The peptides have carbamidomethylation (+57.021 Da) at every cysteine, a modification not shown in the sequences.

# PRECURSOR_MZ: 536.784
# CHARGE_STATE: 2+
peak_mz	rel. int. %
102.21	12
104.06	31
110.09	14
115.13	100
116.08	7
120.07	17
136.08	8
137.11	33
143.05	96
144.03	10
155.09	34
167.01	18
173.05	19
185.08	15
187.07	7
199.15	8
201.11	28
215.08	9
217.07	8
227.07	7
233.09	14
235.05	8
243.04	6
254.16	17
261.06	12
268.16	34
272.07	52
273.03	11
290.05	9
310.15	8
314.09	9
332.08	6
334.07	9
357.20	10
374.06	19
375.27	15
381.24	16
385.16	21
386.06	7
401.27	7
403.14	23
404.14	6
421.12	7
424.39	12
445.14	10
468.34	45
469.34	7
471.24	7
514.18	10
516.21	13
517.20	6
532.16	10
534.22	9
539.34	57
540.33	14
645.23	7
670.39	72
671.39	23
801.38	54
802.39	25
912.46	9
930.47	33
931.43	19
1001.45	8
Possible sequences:
#1 AAEMMASLLK(+8.01)	high, 99%
Molecular formula: C39[13C]6H81N9[15N]2O14S2
Calculated mass: 1071.5548 Da
Bonds covered: 9 of 9
Protein: Kinesin-1 heavy chain (KIF5B, P33176)
Taxon: Homo sapiens
Ion assignments: imm(M) at 104.06 | a2 at 115.13 | y1-H2O at 137.11 | b2 at 143.05 | y1 at 155.09 | b3-H2O at 254.16 | y2 at 268.16 | b3 at 272.07 | y3 at 381.24 | b4-H2O at 385.16 | b4-H2O 13C at 386.06 | y7^2 at 401.27 | b4 at 403.14 | b4 13C at 404.14 | y4 at 468.34 | y4 13C at 469.34 | b5-H2O at 516.21 | b5 at 534.22 | y5 at 539.34 | y5 13C at 540.33 | y6 at 670.39 | y6 13C at 671.39 | y7 at 801.38 | y7 13C at 802.39 | y8-H2O at 912.46 | y8 at 930.47 | y8 13C at 931.43 | y9 at 1001.45

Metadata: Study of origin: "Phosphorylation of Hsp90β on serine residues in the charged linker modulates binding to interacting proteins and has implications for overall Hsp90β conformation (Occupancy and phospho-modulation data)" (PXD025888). Origin (species): Homo sapiens. Measurements were performed with Orbitrap Fusion as the instrument. Expect fragment mass errors of up to 0.5 m/z.